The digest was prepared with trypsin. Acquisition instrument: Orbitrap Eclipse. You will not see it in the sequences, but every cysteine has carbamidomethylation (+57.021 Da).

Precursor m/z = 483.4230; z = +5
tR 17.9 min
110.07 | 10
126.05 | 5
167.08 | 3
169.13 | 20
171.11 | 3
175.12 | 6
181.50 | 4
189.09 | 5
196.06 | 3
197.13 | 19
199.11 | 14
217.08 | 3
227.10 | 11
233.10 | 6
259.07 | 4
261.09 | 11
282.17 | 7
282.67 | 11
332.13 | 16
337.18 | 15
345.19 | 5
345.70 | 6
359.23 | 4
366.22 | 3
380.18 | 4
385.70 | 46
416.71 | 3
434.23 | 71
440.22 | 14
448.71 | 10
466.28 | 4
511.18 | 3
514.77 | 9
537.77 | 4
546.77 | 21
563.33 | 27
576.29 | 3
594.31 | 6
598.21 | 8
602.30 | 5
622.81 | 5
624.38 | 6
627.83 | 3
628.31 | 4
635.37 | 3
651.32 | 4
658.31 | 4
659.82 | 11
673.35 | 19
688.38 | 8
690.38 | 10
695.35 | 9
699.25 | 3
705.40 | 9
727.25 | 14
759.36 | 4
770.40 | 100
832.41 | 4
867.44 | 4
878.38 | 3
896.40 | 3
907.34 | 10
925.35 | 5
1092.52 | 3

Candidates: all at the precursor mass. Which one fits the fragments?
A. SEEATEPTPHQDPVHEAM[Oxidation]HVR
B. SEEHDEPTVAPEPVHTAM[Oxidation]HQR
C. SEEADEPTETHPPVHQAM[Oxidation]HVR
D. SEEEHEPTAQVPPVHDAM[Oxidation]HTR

Best fit: B
A count of matched b and y ions gives 2 for A, 16 for B, 3 for C and 2 for D.

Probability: 0.99
Matched peaks: 110.07 is Imm-H, 175.12 is y1, 189.09 is a2, 217.08 is b2, 380.18 is y6(2+), 416.71 is y7-64(2+), 440.22 is y11(3+), 448.71 is y7(2+), 511.18 is internal EEHD, 514.77 is y9-64(2+), 537.77 is y9-18(2+), 546.77 is y9(2+), 594.31 is y5-64, 598.21 is b5, 602.30 is y10-18(2+), 658.31 is y5, 659.82 is y11(2+), 695.35 is y12(2+), 727.25 is b6, 759.36 is y6, 878.38 is b16(2+), 896.40 is y7, 907.34 is b8-18, 925.35 is b8, 1092.52 is y9
Probable second peptide in the scan: MEAAPPPPR, 2+, precursor 483.25. Ions: 261.09 is b2, 332.13 is b3, 466.28 is y4, 563.33 is y5, 705.40 is y7